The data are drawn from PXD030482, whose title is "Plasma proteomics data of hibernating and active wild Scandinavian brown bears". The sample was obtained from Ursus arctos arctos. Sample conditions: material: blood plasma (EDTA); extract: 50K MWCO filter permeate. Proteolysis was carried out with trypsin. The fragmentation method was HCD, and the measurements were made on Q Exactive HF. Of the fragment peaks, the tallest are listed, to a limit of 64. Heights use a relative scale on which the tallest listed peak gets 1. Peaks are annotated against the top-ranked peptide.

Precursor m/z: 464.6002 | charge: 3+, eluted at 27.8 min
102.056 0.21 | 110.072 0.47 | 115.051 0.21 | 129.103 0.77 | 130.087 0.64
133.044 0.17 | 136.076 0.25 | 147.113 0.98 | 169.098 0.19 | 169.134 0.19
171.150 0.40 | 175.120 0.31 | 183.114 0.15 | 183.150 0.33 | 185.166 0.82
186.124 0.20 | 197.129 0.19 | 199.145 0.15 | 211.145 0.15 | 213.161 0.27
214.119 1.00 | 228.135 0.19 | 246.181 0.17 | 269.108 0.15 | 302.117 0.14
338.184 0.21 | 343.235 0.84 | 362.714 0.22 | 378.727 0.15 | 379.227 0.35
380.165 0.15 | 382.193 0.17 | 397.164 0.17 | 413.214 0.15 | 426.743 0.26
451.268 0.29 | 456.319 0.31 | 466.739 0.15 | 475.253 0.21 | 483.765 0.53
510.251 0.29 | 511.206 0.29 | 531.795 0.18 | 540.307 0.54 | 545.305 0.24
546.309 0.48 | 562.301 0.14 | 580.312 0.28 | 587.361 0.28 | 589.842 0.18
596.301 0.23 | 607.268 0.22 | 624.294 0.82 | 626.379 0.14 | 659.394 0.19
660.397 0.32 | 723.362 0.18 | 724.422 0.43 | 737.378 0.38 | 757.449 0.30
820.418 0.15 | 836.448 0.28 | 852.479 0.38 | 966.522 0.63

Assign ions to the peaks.
147.113 y1 +K | 246.181 y2 +V | 343.235 y3 +P | 456.319 y4 +L | 587.361 y5 +M | 724.422 y6 +H | 362.714 y6(2+) | 852.479 y8 +GA | 426.743 y8(2+) | 966.522 y9 +N | 483.765 y9(2+) | 589.842 y11(2+) +VL | 115.051 b2 +GG | 214.119 b3 +V | 129.103 y1-H2O | 130.087 y1-NH3 | 475.253 y9-NH3(2+) | 531.795 y10-NH3(2+) | 580.312 b7-NH3 | 186.124 a3 | 169.134 int(PV-CO) | 171.150 int(VV-CO) | 183.150 int(LP-CO) | 185.166 int(VL-CO) | 197.129 int(PV) | 199.145 int(VV) | 211.145 int(LP) | 213.161 int(VL) | 228.135 int(LN) | 269.108 int(HM) | 382.193 int(HML) | 397.164 int(GAHM) | 110.072 Imm-H

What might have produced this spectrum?
#1 GGVVLNGAHMLPVK, probability 99%

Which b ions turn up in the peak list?
b2 and b3.

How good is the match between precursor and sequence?
The calculated m/z comes out at 464.5991, for an error of +2.4 ppm.

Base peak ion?
That's b3 at m/z 214.119, in other words the first 3 residues (GGV), charge 1+.

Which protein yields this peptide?
Alpha-2-macroglobulin (A2M, A0A452R4E0, Ursus americanus), residues 525 to 538; the same sequence is also encoded elsewhere (other genes: 2).